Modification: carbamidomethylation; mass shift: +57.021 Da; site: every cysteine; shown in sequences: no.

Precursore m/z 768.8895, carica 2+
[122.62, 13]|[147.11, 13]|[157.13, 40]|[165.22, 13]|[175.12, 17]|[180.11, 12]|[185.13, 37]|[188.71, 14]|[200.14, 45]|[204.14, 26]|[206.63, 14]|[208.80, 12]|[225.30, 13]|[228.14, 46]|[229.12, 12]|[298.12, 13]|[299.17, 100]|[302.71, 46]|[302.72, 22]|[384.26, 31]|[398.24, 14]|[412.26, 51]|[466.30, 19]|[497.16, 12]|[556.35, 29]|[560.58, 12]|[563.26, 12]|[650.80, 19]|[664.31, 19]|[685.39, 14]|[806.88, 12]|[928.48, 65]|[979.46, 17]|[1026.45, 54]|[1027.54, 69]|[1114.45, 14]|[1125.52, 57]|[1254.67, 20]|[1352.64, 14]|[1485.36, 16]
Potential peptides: {"ALNIVDQEGS(+79.97)LLGK": "99%"}
Chemical formula: C63H110N17O25P; Explained intensity: 67%; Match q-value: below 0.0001; From protein: SURP and G-patch domain-containing protein 2 (SUGP2, Q8IX01); Taxon: Homo sapiens; Observed mass: 1535.764 Da
Annotated peaks:
299.17  b3
1027.54  y10-H3PO4
928.48  y9-H3PO4
1125.52  y10
1026.45  y9
412.26  b4
228.14  LN internal
200.14  LN-CO internal
157.13  a2
185.13  b2
384.26  a4
556.35  y6-H3PO4
204.14  y2
1254.67  y12-H3PO4
1352.64  y12
685.39  y7-H3PO4
147.11  y1
563.26  y10++

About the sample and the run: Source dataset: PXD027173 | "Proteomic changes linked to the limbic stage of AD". Taxon: Homo sapiens. Conditions of this sample: material: brain tissue, perirhinal cortex; clinical group: Alzheimer's disease (Braak stage III-IV); extract: Fe(III)-IMAC phosphopeptide enrichment. The digest was prepared with trypsin. Mass spectrometer: Q Exactive HF. Fragmentation method: HCD.